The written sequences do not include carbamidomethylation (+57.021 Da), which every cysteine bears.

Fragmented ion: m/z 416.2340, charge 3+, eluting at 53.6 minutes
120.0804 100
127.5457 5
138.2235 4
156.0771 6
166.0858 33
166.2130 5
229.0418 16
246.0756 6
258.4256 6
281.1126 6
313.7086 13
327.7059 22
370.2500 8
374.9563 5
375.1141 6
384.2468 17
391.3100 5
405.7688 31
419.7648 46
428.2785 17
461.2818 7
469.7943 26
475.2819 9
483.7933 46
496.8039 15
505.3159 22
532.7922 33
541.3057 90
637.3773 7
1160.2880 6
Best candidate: RLVREIAQDF, probability 0.99
Mods: none
Molecular formula: C55H91N17O16
Calculated monoisotopic mass: 1245.6830 Da
Explained intensity: 66%
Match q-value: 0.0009
Precursor neutral mass: 1245.680 Da
Peptide ends: one end was not made by the enzyme
Labelled peaks: immonium F (120.0804), y1 (166.0858), y2 (281.1126), b5^2 (327.7059), b6^2 (384.2468), b7^2 (419.7648), b8-NH3^2 (475.2819), b8^2 (483.7933), b9-NH3^2 (532.7922), b9^2 (541.3057), b5-NH3 (637.3773)

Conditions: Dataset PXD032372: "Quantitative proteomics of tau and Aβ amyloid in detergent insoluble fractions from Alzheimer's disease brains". Sample from Homo sapiens. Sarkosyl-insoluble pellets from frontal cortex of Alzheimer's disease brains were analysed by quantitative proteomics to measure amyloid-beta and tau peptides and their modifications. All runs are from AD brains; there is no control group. Recorded for this sample: material: frontal cortex; clinical group: Alzheimer's disease. Protease for the digest: Lys-N. Run on Orbitrap Eclipse, fragmented with HCD.